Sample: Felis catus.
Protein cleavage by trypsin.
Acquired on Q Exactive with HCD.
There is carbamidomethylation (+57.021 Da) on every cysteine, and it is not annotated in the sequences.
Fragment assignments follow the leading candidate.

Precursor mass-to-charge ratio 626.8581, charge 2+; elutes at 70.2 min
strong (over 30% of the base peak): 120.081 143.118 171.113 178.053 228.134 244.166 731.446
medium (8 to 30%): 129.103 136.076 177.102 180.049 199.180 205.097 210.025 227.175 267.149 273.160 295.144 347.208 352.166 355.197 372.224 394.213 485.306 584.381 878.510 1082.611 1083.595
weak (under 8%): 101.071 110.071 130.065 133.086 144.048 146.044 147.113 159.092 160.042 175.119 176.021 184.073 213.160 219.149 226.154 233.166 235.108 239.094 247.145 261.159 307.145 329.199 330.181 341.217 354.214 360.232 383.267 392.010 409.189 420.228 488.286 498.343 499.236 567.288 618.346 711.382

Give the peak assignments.
147.113 -> y1 | 244.166 -> y2 | 372.224 -> y3 | 485.306 -> y4 | 584.381 -> y5 | 731.446 -> y6 | 878.510 -> y7 | 1082.611 -> y9 | 171.113 -> b2 | 228.134 -> b3 | 129.103 -> y1-H2O | 226.154 -> y2-H2O | 354.214 -> y3-H2O | 355.197 -> y3-NH3 | 143.118 -> a2 | 618.346 -> p-NH3²⁺ | 177.102 -> internal GF-CO | 205.097 -> internal GF | 213.160 -> internal VL | 219.149 -> internal FV-CO | 247.145 -> internal FV | 267.149 -> internal FF-CO | 295.144 -> internal FF | 341.217 -> internal VLQ | 352.166 -> internal GFF | 394.213 -> internal FFV | 488.286 -> internal FVLQ | 499.236 -> internal GFFF | 101.071 -> Q immonium | 120.081 -> F immonium

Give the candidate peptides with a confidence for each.
- GIGFFFVLQPK | 0.99

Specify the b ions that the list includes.
b2 and b3.